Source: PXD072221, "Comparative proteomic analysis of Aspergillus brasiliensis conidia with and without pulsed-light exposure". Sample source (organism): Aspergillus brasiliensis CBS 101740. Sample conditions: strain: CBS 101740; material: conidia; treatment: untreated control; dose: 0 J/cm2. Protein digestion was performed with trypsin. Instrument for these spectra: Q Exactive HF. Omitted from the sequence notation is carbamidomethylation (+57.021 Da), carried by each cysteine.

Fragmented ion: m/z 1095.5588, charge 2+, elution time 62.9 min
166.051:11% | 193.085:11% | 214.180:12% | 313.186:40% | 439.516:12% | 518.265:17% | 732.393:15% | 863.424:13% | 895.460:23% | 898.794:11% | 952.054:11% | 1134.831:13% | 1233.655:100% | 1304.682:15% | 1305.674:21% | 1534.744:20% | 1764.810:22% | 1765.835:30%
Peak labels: 313.186 is b_3; 518.265 is y_6; 732.393 is y_8; 895.460 is y_9; 1233.655 is y_12; 1304.682 is y_13; 1305.674 is y_13 iso1; 1534.744 is y_15
Interpretation: VVNITEDDAPQIYTISGAGAR
Confidence in the match: fairly confident
Other possibilities: none in contention
Monoisotopic mass: 2189.0964 Da | Precursor mass error: +3.0 ppm | Matched intensity: 63% | Taxon: Aspergillus brasiliensis | Observed mass: 2189.103 Da